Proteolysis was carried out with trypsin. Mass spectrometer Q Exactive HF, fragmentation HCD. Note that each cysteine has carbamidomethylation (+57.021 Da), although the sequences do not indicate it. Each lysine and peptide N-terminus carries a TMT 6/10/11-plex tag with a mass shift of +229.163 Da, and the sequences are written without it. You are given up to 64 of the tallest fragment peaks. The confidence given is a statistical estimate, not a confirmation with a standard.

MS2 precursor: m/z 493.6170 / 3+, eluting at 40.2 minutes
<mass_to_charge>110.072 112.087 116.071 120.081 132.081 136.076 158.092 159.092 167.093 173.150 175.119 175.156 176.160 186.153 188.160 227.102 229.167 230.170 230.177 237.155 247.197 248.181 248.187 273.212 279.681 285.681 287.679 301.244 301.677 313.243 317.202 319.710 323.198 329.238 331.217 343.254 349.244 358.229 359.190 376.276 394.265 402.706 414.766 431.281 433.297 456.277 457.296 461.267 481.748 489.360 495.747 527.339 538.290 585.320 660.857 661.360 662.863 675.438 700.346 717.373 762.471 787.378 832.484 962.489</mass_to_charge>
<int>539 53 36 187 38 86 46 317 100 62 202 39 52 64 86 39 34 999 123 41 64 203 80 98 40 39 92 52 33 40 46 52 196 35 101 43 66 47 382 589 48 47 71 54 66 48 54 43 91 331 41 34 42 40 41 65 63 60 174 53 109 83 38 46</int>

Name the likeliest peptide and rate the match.
SREDSWLK - 0.99

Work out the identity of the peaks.
376.276: y(1)
489.360: y(2)
675.438: y(3)
762.471: y(4)
317.202: b(1)
237.155: b(2)^2+
301.677: b(3)^2+
717.373: b(4)
359.190: b(4)^2+
402.706: b(5)^2+
495.747: b(6)^2+
456.277: b(2)-NH3
585.320: b(3)-NH3
700.346: b(4)-NH3
787.378: b(5)-NH3
112.087: imm. R-NH3
159.092: imm. W
230.170: whole tag

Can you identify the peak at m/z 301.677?
That peak, m/z 301.677, is b(3)^2+: the first 3 residues (SRE), charge 2+.

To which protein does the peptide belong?
Protein NipSnap homolog 2 (NIPSNAP2, O75323), residues 40 to 47.

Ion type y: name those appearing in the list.
y1, y2, y3 and y4.